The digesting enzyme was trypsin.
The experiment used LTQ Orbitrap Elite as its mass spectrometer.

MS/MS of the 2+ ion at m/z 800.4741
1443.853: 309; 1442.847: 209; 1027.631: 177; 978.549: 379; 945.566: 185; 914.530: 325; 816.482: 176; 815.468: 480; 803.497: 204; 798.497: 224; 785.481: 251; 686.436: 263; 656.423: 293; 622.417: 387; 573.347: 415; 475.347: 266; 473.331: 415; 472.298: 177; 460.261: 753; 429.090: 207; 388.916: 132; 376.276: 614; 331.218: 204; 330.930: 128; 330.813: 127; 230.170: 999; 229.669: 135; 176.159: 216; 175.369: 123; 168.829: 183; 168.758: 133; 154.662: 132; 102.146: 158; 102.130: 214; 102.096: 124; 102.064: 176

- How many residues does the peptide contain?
  A total of 9 residues.

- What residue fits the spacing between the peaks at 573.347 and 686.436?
  The peaks are 113.089 apart, matching leucine or isoleucine (L/I) with residue mass 113.084.

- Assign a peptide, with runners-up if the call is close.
  [TMT6plex]-TELLEYFVK[TMT6plex] - 0.99

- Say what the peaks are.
  376.276 y1+ | 475.347 y2+ | 622.417 y3+ | 785.481 y4+ | 914.530 y5+ | 331.218 b1+ | 460.261 b2+ | 573.347 b3+ | 686.436 b4+ | 815.468 b5+ | 978.549 b6+ | 230.170 tag ion

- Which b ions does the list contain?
  b1, b2, b3, b4, b5 and b6.

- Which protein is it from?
  E3 ubiquitin/ISG15 ligase TRIM25 (Trim25, Q6P7B3), residues 464 to 472.

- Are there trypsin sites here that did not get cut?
  None.

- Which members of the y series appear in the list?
  y1, y2, y3, y4 and y5.